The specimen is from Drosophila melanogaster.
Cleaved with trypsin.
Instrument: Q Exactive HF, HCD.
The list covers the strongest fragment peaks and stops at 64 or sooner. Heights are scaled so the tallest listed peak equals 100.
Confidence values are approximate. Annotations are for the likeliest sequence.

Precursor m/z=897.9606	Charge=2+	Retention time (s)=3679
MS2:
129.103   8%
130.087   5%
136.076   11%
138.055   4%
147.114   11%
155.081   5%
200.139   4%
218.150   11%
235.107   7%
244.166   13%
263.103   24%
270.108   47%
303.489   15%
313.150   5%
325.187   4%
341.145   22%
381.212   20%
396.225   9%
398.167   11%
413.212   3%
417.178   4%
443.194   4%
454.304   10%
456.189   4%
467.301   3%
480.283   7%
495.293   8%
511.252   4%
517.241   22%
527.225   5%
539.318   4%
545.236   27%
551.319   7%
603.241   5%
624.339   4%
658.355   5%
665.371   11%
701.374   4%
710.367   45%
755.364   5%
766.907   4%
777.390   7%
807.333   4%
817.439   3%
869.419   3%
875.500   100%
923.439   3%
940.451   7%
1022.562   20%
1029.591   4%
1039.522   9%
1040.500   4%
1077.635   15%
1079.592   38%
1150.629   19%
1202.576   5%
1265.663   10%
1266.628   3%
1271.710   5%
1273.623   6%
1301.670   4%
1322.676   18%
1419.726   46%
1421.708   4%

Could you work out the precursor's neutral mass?
1793.907 Da, obtained as 2 × (m/z − 1.00728).

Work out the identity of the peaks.
147.11: y1 +K; 218.15: y2 +A; 381.21: y3 +Y; 480.28: y4 +V; 551.32: y5 +A; 875.50: y8 +PLN; 1022.56: y9 +F; 1079.59: y10 +G; 1150.63: y11 +A; 1265.66: y12 +D; 1322.68: y13 +G; 1419.73: y14 +P; 710.37: y14 2+; 766.91: y15 2+ +I; 263.10: b2 +FD; 129.10: y1-H2O; 130.09: y1-NH3; 200.14: y2-H2O; 235.11: a2; 155.08: internal PG; 270.11: internal PGD; 325.19: internal PLN; 341.15: internal PGDA; 396.23: internal PLNA; 398.17: internal PGDAG; 495.29: internal PLNAV; 545.24: internal PGDAGF; 658.36: internal PLNAVY; 136.08: Imm-Y

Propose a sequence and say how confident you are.
FDIPGDAGFPLNAVYAK [99%]